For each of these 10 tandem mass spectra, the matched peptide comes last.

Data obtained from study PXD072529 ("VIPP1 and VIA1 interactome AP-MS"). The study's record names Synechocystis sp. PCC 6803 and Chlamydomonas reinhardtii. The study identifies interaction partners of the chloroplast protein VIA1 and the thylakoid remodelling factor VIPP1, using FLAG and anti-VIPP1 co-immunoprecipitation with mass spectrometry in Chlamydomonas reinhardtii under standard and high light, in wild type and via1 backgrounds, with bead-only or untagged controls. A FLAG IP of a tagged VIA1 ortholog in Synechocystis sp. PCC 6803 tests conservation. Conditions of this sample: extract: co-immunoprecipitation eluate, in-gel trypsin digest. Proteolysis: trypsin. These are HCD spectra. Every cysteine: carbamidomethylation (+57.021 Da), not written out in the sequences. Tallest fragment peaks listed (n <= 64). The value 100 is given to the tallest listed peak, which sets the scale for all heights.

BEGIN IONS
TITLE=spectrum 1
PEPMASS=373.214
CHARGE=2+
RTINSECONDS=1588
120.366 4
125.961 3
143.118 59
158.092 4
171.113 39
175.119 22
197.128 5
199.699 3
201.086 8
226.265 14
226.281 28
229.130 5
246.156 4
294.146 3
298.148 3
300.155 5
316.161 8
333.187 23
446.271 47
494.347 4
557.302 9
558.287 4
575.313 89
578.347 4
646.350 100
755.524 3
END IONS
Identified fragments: y1 +R (175.119), y2 +A (246.156), y3 +S (333.187), y4 +L (446.271), y5 +E (575.313), y6 +A (646.350), b2 +VA (171.113), b3 +E (300.155), y1-17 (158.092), y2-17 (229.130), y3-17 (316.161), y5-18 (557.302), y5-17 (558.287), a2 (143.118), AE internal (201.086)
What it could be:
  VAELSAR, probability 99%
Modifications: none | Protein: NAD(P)-binding domain-containing protein (CHLRE_06g269050v5, A0A2K3DN68) | Residues: 379-385 | Observed mass: 744.413 Da

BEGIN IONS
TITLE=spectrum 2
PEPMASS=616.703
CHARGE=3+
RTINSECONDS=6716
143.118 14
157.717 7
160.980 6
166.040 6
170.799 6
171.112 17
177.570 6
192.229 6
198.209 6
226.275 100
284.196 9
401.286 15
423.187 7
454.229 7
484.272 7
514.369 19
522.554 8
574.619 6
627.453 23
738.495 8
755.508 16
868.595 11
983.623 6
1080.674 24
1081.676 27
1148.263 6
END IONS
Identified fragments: y3 +LLR (401.286), y4 +L (514.369), y5 +L (627.453), y6 +Q (755.508), y7 +L (868.595), y8 +D (983.623), y9 +P (1080.674), b2 +AV (171.112), b3 +L (284.196), b5 +AE (484.272), a2 (143.118), QPDL internal (454.229), y9 isotope (1081.676)
What it could be:
  AVLAEVGQPDLQLLLLR, probability 99%
Modifications: none | Protein: Uncharacterized protein (CHLRE_03g165950v5, A8IFD3) | Residues: 379-395 | Observed mass: 1847.087 Da

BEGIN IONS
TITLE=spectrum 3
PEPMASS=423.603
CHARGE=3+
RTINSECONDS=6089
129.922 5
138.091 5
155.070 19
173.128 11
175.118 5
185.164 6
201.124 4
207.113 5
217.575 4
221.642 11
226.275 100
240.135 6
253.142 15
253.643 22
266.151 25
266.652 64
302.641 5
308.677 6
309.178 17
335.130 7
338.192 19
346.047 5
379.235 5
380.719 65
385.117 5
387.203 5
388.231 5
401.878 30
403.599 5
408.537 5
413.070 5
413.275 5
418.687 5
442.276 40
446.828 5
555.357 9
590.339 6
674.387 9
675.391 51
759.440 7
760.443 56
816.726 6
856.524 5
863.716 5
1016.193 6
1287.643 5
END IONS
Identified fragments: y1 +R (175.118), y4 +PLG (442.276), y4^2 (221.642), y5 +L (555.357), y8 +STL (856.524), b2 +SL (201.124), b4 +LV (413.275), a2 (173.128)
What it could be:
  SLLVSTLLPLGR, probability 90%
Modifications: none | Protein: Iron-sulfur cluster biosynthesis family (CHLRE_07g338350v5, A0A2K3DKE5) | Residues: 191-202 | Observed mass: 1267.787 Da

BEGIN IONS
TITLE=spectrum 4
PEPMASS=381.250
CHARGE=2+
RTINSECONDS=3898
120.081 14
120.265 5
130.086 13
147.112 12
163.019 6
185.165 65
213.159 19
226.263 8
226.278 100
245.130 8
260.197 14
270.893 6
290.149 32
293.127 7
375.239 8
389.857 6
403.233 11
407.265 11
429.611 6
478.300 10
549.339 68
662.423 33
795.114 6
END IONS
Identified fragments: y1 +K (147.112), y2 +L (260.197), y3 +F (407.265), y4 +A (478.300), y5 +A (549.339), y6 +L (662.423), b2 +VL (213.159), y1-17 (130.086), a2 (185.165), AAF internal (290.149), LAAF internal (403.233), Imm-F (120.081)
What it could be:
  VLAAFLK, probability 99%
Modifications: none | Observed mass: 760.485 Da

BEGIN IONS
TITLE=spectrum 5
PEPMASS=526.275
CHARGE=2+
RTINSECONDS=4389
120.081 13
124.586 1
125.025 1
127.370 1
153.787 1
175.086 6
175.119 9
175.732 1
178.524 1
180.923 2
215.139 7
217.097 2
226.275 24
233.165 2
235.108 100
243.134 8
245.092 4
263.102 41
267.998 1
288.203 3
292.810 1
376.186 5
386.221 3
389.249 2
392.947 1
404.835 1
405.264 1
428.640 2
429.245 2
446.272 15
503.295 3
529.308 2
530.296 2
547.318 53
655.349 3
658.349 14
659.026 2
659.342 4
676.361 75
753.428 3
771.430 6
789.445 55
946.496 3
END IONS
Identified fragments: y1 +R (175.119), y2 +I (288.203), y3 +T (389.249), y4 +G (446.272), y5 +T (547.318), y6 +E (676.361), y7 +L (789.445), b2 +DF (263.102), b3 +L (376.186), y4-17 (429.245), y5-18 (529.308), y5-17 (530.296), y6-18 (658.349), y7-18 (771.430), y7-18^2 (386.221), b2-18 (245.092), a2 (235.108), TI internal (215.139), LE internal (243.134), Imm-F (120.081)
What it could be:
  DFLETGTIR, probability 99%
Modifications: none | Observed mass: 1050.535 Da

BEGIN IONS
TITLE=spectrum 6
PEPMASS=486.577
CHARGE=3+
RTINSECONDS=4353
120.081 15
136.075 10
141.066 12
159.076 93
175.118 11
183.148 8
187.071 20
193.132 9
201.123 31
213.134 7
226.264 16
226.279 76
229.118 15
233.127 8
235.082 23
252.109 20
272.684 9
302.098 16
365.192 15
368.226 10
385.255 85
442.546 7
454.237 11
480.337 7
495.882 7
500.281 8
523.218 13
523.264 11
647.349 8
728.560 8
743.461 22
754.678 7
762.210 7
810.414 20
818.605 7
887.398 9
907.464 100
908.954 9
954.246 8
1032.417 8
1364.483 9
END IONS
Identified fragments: y1 +R (175.118), y3 +PI (385.255), y3^2 (193.132), y4 +D (500.281), y5 +F (647.349), y6 +Y (810.414), y7 +P (907.464), y7^2 (454.237), b2 +DA (187.071), y3-17 (368.226), a2 (159.076), NH internal (252.109), LNH internal (365.192), PYFD internal (523.218), Imm-F (120.081), Imm-Y (136.075)
What it could be:
  DALNHPYFDPIR, probability 99%
Modifications: none | Protein: non-specific serine/threonine protein kinase (CHLRE_16g665600v5, A8JF80) | Residues: 320-331 | Observed mass: 1456.709 Da

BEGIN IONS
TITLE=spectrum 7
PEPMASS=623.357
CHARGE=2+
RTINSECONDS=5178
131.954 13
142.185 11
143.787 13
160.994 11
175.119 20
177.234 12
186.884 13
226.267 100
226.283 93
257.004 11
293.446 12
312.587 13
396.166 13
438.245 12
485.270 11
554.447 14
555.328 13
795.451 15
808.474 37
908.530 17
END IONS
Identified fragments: y1 +R (175.119), y6 (808.474), b4 (438.245), b7 +PIF (795.451), b8 +I (908.530)
What it could be:
  [Gln->pyro-Glu]-QLGRPIFIYR, probability 90%
Modifications: cyclisation to pyroglutamate on the N-terminus | Protein: DNA-directed RNA polymerase subunit beta'' (rpoC2, Q7PCJ6) | Residues: 812-821 | Observed mass: 1244.699 Da

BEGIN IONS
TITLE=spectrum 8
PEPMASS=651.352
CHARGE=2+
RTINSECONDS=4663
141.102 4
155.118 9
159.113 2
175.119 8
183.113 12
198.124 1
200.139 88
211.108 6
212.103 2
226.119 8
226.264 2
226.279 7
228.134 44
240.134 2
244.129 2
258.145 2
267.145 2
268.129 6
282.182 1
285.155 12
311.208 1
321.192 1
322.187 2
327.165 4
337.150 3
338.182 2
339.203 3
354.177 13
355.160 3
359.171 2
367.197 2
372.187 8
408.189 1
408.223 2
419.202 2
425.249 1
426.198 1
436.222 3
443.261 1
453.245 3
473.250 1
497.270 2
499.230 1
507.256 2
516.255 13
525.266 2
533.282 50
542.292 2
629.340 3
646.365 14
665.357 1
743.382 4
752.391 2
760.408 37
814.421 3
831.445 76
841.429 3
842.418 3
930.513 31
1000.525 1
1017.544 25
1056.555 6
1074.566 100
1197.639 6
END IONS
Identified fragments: y1 +R (175.119), y2 +F (322.187), y4 +PN (533.282), y5 +L (646.365), y6 +N (760.408), y7 +A (831.445), y8 +V (930.513), y9 +S (1017.544), y10 +G (1074.566), b2 +NL (228.134), b3 +G (285.155), b4 +S (372.187), b6 +VA (542.292), y3-17 (419.202), y4-17 (516.255), y5-17 (629.340), y6-17 (743.382), y7-17 (814.421), y9-17 (1000.525), y10-18 (1056.555), b2-17 (211.108), b3-18 (267.145), b3-17 (268.129), b4-18 (354.177), b4-17 (355.160), b5-18 (453.245), b6-17 (525.266), b8-17 (752.391), a2 (200.139), PN internal (212.103), GSV-18 internal (226.119), LGS-18 internal (240.134), GSV internal (244.129), LGS internal (258.145), PNF internal (359.171)
What it could be:
  NLGSVANLPNFR, probability 99%
Modifications: none | Protein: NAD(P)-binding domain-containing protein (CHLRE_02g083800v5, A0A2K3E0N9) | Residues: 60-71 | Observed mass: 1300.689 Da

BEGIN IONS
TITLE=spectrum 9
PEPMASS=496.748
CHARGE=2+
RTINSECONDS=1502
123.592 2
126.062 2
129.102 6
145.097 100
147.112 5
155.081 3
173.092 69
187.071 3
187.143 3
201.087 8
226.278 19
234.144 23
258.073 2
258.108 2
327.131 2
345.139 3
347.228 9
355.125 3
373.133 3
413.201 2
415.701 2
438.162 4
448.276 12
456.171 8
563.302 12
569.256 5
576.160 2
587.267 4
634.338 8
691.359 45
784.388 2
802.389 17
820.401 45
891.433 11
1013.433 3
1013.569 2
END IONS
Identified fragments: y1 +K (147.112), y2 +S (234.144), y3 +L (347.228), y4 +T (448.276), y5 +D (563.302), y6 +A (634.338), y7 +G (691.359), y8 +E (820.401), y9 +A (891.433), b2 +TA (173.092), y1-18 (129.102), y8-18 (802.389), b2-18 (155.081), a2 (145.097), EG internal (187.071), AE internal (201.087), AEG internal (258.108), GADT internal (345.139), EGAD internal (373.133)
What it could be:
  TAEGADTLSK, probability 99%
Modifications: none | Protein: Citrate synthase (CHLRE_03g149100v5, A0A2K3DVJ7) | Residues: 469-478 | Observed mass: 991.481 Da

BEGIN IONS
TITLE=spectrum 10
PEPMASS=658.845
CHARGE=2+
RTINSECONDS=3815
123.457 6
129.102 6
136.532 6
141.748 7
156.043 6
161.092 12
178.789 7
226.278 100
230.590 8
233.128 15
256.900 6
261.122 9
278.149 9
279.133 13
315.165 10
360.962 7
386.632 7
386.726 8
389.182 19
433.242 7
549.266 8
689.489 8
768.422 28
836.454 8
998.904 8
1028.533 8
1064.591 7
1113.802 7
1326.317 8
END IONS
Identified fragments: y2 +AA (161.092), y5 +PYQ (549.266), b3 +KDA (315.165), b8 (768.422), b9^2 +P (433.242), b10 +Y (1028.533), PYQ internal (389.182)
What it could be:
  KDAPGVSIPYQAA, probability 90%
Modifications: none | Protein: AAA+ ATPase domain-containing protein (CHLRE_12g485800v5, A8IL08) | Residues: 715-727 | Observed mass: 1315.675 Da